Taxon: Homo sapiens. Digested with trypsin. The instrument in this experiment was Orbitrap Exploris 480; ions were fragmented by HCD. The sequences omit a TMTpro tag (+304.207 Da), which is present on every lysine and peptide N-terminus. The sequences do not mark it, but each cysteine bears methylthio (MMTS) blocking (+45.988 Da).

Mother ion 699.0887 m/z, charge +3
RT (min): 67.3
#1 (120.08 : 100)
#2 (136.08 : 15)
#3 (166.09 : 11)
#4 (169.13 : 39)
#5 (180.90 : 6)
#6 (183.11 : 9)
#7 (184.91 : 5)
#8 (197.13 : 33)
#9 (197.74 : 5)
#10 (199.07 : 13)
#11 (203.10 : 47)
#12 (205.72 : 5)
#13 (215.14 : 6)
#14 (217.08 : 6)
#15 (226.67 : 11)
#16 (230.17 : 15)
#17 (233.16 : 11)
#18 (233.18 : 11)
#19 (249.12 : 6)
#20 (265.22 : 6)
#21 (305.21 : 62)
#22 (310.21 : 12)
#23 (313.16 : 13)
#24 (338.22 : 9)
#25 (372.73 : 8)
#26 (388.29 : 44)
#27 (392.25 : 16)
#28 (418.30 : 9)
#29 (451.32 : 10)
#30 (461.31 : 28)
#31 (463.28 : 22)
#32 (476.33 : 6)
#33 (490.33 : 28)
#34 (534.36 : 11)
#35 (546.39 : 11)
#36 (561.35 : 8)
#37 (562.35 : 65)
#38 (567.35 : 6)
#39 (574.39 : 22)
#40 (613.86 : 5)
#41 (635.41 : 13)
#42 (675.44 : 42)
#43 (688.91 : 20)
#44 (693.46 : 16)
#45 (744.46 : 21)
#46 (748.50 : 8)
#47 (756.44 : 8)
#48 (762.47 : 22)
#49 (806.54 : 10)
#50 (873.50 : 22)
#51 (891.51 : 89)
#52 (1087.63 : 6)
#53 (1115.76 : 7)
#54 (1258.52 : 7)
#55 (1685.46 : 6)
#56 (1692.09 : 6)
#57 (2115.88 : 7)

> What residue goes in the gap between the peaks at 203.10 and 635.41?
The distance between the peaks is 432.31, which fits the residue mass of lysine (K) with a TMTpro tag, 432.30.

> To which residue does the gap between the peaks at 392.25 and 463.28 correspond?
The separation is 71.03, consistent with alanine (A) at residue mass 71.04.

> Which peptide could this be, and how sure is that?
- SAVLSEPVLFLKPS, confident

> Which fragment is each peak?
120.08 (F immonium), 891.51 (b6), 562.35 (b3), 305.21 (cleaved tag), 203.10 (y2), 675.44 (b4), 169.13 (int PV-CO), 197.13 (int PV), 762.47 (b5), 873.50 (b6-H2O), 463.28 (b2), 744.46 (b5-H2O), 693.46 (int FLK), 392.25 (b1), 199.07 (int SE-H2O), 635.41 (y3), 310.21 (int PVL), 546.39 (int LK), 534.36 (a3), 806.54 (int LFLK), 748.50 (y4), 217.08 (int SE), 1087.63 (b8)

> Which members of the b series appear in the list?
b1, b2, b3, b4, b5, b6 and b8.

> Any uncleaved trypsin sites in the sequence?
No missed sites.